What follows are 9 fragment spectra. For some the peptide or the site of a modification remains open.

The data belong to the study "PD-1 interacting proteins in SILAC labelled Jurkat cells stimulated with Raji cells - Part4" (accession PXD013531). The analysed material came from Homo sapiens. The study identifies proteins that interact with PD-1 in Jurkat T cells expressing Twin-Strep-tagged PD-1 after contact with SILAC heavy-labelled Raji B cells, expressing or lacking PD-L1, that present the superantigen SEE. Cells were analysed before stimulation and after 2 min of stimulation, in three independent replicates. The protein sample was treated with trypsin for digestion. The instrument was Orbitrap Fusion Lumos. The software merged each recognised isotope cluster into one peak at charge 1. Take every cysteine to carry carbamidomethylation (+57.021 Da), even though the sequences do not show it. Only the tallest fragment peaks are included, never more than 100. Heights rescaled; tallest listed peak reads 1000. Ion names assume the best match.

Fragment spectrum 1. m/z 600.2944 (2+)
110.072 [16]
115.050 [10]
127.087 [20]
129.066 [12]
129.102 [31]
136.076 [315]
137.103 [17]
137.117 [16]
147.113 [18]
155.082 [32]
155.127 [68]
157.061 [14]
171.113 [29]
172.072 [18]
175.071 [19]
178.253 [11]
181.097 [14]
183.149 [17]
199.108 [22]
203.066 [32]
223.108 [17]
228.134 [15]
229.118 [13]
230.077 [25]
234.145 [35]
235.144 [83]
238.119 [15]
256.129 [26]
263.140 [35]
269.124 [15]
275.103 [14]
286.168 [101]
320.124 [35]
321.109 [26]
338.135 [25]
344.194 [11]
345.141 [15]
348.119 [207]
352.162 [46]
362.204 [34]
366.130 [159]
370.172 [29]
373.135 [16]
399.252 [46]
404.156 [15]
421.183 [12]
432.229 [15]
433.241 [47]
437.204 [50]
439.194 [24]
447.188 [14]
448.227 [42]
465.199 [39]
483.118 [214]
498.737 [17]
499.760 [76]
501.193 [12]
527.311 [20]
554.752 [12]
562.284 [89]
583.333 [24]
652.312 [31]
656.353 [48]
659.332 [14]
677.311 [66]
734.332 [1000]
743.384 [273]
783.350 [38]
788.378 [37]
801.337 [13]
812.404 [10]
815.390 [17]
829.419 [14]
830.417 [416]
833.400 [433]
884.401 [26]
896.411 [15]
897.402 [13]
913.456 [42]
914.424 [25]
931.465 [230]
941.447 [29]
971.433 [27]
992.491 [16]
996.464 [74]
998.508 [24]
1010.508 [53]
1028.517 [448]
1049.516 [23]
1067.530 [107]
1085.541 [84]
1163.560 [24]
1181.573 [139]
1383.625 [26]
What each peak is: y1 +K[Label:13C(6)15N(2)] 155.13, y2 +M 286.17, y3 +I 399.25, y4 +Q 527.31, y5 +E 656.35, y6 +S 743.38, y7 +S 830.42, y8 +T 931.47, y9 +P 1028.52, y10 +G 1085.54, b2 +GG 115.05, b3 +G 172.07, b4 +P 269.12, b5 +T 370.17, b9 801.34, b10 +I 914.42, y1-H2O 137.12, y7-H2O 812.40, y8-H2O 913.46, y9-H2O 1010.51, y10-H2O 1067.53, b5-H2O 352.16, b6-H2O 439.19, b10-H2O 896.41, b10-NH3 897.40, int(GPT-H2O) 238.12, int(GPT) 256.13, int(SEQ) 345.14
Proposed peptide: GGGPTSSEQIMK[Label:13C(6)15N(2)]
ID confidence: 0.99
Elemental formula: C42[13C]6H82N12[15N]2O19S; Monoisotopic mass: 1198.5743 Da; Backbone bonds with an ion: 10 of 11; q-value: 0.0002; Protein match: Apoptosis regulator BAX (BAX, Q07812); Protein positions: 10-21

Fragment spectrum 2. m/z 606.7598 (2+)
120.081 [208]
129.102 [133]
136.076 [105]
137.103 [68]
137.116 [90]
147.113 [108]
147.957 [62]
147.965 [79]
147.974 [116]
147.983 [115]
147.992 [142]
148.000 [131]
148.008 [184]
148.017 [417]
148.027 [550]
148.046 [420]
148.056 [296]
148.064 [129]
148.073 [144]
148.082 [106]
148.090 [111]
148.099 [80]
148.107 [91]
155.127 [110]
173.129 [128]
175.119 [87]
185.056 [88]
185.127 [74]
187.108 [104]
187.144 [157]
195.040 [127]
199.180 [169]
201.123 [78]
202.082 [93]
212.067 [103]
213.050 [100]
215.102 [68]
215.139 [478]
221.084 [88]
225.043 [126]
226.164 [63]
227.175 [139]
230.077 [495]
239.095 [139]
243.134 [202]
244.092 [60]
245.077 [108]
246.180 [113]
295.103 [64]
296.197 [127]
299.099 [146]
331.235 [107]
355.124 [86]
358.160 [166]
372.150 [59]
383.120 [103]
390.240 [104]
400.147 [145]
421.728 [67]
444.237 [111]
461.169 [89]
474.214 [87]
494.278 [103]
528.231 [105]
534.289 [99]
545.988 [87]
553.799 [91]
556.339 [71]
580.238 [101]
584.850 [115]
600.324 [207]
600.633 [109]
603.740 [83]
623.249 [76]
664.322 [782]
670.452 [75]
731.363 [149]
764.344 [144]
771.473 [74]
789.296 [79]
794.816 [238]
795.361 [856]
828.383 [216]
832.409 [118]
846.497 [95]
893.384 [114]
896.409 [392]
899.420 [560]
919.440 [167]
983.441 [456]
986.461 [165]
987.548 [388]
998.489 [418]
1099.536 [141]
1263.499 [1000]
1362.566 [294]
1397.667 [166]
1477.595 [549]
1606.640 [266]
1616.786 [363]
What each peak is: y1 +K[Label:13C(6)15N(2)] 155.13, y2 +A 226.16, y4 +M[Oxidation]A 444.24, y6 +GY 664.32, y7 +M 795.36, y8 +T 896.41, y9 +S 983.44, b2 +DN 230.08, y1-H2O 137.12, y6-CH4SO 600.32, y7-CH4SO 731.36, y8-CH4SO 832.41, y9-CH4SO 919.44, b2-H2O 212.07, b2-NH3 213.05, b3-H2O 299.10, b4-H2O 400.15, a2 202.08, imm(Y) 136.08
Proposed peptide: DNSTMGYM[Oxidation]AAK[Label:13C(6)15N(2)]
ID confidence: 0.99
Elemental formula: C42[13C]6H77N11[15N]2O19S2; Monoisotopic mass: 1211.5042 Da; Backbone bonds with an ion: 7 of 10; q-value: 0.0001; Protein match: Heat shock protein HSP 90-alpha (HSP90AA1, P07900); Protein positions: 621-631

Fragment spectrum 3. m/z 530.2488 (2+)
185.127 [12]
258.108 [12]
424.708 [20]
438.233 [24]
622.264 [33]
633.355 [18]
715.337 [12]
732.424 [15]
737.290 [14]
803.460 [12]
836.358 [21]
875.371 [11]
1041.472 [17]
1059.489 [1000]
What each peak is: y1 +R[Label:13C(6)15N(4)] 185.13, y4 +NYC 622.26, y5 +D 737.29, y6 +V 836.36, b4 438.23, b6 +NY 715.34, b7 +C 875.37, precursor 1059.49
Proposed peptide: GR[Label:13C(6)15N(4)]VDNYCR[Label:13C(6)15N(4)]
ID confidence: 0.90
Elemental formula: C29[13C]12H66N8[15N]8O14S; Monoisotopic mass: 1058.4831 Da; Backbone bonds with an ion: 5 of 7; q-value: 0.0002; Protein match: HLA class II histocompatibility antigen, DR beta 3 chain (HLA-DRB3, P79483); Protein positions: 102-109

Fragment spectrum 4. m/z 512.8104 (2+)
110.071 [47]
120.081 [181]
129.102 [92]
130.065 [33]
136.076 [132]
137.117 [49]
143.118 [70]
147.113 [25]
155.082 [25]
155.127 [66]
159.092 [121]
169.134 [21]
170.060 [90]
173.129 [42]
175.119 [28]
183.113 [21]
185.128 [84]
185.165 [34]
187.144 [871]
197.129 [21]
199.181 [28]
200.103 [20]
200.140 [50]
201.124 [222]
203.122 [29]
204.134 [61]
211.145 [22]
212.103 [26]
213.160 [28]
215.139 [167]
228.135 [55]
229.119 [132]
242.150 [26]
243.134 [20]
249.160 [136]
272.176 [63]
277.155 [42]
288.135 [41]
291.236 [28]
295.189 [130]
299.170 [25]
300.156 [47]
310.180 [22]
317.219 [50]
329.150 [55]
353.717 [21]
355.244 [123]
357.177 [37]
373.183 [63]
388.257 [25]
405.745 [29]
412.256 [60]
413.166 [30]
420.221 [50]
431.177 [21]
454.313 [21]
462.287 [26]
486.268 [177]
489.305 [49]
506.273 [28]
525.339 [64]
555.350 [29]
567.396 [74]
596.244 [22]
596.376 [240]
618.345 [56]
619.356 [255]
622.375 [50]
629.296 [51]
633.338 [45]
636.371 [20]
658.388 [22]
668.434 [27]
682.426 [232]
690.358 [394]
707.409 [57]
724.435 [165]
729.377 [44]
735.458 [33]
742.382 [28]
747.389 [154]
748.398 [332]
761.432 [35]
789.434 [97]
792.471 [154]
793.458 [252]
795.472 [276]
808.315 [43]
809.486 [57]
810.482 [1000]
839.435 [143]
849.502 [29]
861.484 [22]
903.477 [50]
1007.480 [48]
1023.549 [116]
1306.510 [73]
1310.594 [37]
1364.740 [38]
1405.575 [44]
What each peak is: y1 +K[Label:13C(6)15N(2)] 155.13, y3 +SL 355.24, y4 +V 454.31, y5 +L 567.40, y6 +D 682.43, y7 +Q 810.48, y7 2+ 405.75, y8 2+ +I 462.29, b2 +TI 215.14, y1-H2O 137.12, y7-H2O 792.47, y7-NH3 793.46, b2-H2O 197.13, a2 187.14, int(IQD) 357.18
Proposed peptide: TIQDLVSLK[Label:13C(6)15N(2)]
ID confidence: 0.99
Elemental formula: C39[13C]6H81N9[15N]2O15; Monoisotopic mass: 1023.6056 Da; Backbone bonds with an ion: 7 of 8; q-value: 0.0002; Protein match: Translocation protein SEC63 homolog (SEC63, Q9UGP8); Protein positions: 408-416

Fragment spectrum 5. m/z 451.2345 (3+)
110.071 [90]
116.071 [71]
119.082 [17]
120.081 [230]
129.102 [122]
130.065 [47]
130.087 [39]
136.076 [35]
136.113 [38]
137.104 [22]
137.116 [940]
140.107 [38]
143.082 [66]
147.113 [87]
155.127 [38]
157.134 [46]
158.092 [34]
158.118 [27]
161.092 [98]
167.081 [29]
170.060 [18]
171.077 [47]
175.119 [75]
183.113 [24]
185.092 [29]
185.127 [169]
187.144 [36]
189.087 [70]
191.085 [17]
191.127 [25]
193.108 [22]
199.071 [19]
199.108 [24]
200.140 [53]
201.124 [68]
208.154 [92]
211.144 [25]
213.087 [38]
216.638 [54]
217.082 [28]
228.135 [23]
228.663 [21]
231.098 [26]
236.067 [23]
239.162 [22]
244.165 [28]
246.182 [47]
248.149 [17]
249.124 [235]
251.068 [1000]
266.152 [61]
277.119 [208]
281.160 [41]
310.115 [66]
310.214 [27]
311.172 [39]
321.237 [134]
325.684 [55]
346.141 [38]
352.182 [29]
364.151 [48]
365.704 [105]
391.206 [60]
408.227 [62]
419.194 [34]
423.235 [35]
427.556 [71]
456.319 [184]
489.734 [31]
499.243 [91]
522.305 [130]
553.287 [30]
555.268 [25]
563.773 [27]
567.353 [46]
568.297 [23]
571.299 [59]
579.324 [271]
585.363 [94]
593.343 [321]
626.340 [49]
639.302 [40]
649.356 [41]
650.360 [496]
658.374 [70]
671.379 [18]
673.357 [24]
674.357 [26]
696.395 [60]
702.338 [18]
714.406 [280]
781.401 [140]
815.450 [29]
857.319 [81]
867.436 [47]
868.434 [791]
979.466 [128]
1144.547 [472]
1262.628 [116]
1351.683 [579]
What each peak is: y1 +R[Label:13C(6)15N(4)] 185.13, y2 +K[Label:13C(6)15N(2)] 321.24, y4 +EE 579.32, y5 +A 650.36, y5 2+ 325.68, y6 +M 781.40, y6 2+ 391.21, y7 +S 868.43, y8 2+ +E 499.24, y9 +F 1144.55, y10 3+ +K[Label:13C(6)15N(2)] 427.56, b2 +AK[Label:13C(6)15N(2)] 208.15, b5 +FES 571.30, b6 +M 702.34, y3-H2O 2+ 216.64, y4-H2O 2+ 281.16, y8-H2O 979.47, y9-H2O 2+ 563.77, b2-NH3 191.13, b5-H2O 553.29, int(FES-H2O) 346.14, int(FES) 364.15, imm(F) 120.08
Proposed peptide: AK[Label:13C(6)15N(2)]FESMAEEK[Label:13C(6)15N(2)]R[Label:13C(6)15N(4)]
ID confidence: 0.99
Elemental formula: C38[13C]18H92N8[15N]8O19S; Monoisotopic mass: 1350.6812 Da; Backbone bonds with an ion: 9 of 10; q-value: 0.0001; Protein match: Hematopoietic lineage cell-specific protein (HCLS1, P14317); Protein positions: 240-250

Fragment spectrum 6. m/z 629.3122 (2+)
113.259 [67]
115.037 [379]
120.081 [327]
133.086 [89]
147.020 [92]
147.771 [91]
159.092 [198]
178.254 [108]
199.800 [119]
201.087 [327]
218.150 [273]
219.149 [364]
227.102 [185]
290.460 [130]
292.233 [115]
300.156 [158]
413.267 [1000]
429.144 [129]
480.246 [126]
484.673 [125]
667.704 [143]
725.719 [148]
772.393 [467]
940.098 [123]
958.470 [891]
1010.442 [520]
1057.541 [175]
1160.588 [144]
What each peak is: y6 772.39, y7 +W 958.47, y8 +V 1057.54, b2 +AE 201.09, b3 +V 300.16, imm(W) 159.09
Proposed peptide: AEVWDLDMLR[Label:13C(6)15N(4)]
ID confidence: 0.70

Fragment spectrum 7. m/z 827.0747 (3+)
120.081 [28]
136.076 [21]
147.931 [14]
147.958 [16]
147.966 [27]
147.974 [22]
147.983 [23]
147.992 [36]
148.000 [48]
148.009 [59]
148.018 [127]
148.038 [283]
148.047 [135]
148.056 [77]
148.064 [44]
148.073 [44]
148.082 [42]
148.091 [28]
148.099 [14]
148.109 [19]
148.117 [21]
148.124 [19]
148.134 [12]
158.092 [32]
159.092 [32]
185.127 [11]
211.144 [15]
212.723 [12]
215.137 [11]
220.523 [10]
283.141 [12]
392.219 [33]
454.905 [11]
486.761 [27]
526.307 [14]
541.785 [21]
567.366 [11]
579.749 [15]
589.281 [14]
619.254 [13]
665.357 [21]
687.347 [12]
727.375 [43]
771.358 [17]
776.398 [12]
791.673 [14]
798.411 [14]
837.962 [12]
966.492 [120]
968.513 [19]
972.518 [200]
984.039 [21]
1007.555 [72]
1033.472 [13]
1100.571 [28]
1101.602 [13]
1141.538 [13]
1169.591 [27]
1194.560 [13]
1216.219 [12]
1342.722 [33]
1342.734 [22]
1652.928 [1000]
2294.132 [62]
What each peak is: y1 +R[Label:13C(6)15N(4)] 185.13, y6 776.40, y8 +PV 972.52, y8 2+ 486.76, y9 +Q 1100.57, y19 2294.13, b3 +NAP 283.14, y9-H2O 2+ 541.79, a2 158.09, imm(F) 120.08, imm(Y) 136.08
Proposed peptide: NAPGQYIQCFTVQPVLDEHPR[Label:13C(6)15N(4)]
ID confidence: 0.70

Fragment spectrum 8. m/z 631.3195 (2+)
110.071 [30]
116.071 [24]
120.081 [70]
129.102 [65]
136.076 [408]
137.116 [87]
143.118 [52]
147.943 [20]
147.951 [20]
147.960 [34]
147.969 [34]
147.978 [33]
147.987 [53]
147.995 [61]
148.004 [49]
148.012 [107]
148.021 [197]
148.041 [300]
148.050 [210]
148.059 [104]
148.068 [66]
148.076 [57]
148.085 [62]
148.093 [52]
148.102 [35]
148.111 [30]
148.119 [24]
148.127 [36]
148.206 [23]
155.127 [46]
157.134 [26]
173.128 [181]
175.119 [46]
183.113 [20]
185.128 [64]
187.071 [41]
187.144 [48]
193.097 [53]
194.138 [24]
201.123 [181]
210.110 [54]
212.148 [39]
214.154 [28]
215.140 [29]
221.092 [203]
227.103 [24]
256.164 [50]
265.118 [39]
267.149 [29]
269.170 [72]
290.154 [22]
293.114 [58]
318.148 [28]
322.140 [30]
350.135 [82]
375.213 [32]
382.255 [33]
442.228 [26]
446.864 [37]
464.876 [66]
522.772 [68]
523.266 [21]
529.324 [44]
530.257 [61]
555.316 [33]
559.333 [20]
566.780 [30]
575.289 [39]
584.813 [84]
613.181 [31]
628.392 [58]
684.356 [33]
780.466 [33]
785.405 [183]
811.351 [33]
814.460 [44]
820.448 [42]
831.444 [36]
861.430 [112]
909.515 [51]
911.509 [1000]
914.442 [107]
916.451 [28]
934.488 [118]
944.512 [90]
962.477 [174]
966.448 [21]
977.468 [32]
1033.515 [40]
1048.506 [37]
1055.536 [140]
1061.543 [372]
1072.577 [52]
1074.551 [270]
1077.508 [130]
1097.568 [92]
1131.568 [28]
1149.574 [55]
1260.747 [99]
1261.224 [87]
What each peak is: y2 +AR[Label:13C(6)15N(4)] 256.16, y4 +AD 442.23, y5 +L 555.32, y6 +E 684.36, y7 +T 785.41, y8 +E 914.44, b2 +AL 185.13, b10 1077.51, y9-H2O 2+ 530.26, a2 157.13, imm(Y) 136.08
Proposed peptide: ALYETELADAR[Label:13C(6)15N(4)]
ID confidence: 0.90
Elemental formula: C48[13C]6H86N10[15N]4O20; Monoisotopic mass: 1260.6226 Da; Backbone bonds with an ion: 8 of 10; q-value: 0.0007; Protein match: Lamin-B1 (LMNB1, P20700); Protein positions: 80-90

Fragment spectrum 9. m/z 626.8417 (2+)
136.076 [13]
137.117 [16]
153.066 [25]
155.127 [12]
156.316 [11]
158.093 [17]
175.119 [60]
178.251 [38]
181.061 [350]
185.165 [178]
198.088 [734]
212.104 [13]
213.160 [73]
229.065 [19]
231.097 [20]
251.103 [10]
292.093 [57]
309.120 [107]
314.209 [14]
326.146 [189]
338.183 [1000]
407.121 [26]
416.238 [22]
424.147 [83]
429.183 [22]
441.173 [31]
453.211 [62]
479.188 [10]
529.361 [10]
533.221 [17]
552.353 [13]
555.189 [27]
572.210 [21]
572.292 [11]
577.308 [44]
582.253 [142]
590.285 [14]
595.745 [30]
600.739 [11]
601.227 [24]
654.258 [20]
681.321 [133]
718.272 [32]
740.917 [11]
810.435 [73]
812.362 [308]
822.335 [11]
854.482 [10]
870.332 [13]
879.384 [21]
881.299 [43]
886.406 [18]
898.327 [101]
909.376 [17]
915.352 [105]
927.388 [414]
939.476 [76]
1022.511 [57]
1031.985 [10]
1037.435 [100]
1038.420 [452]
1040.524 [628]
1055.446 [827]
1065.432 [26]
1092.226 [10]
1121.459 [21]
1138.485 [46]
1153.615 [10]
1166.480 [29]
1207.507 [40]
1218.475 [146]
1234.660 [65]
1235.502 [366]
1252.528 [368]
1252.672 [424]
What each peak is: y1 +K[Label:13C(6)15N(2)] 155.13, y3 +NF 416.24, y4 +K[Label:13C(6)15N(2)] 552.35, y6 +EE 810.44, y7 +E 939.48, y8 +T 1040.52, y9 +I 1153.62, y9 2+ 577.31, b2 +VI 213.16, b3 +T 314.21, b5 +EE 572.29, y1-H2O 137.12, y8-H2O 1022.51, a2 185.17, precursor 1252.67
Proposed peptide: VITEEEK[Label:13C(6)15N(2)]NFK[Label:13C(6)15N(2)]
ID confidence: 0.90
Elemental formula: C43[13C]12H89N9[15N]4O19; Monoisotopic mass: 1251.6682 Da; Backbone bonds with an ion: 8 of 9; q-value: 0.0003; Protein match: Large ribosomal subunit protein eL13 (RPL13, P26373); Protein positions: 168-177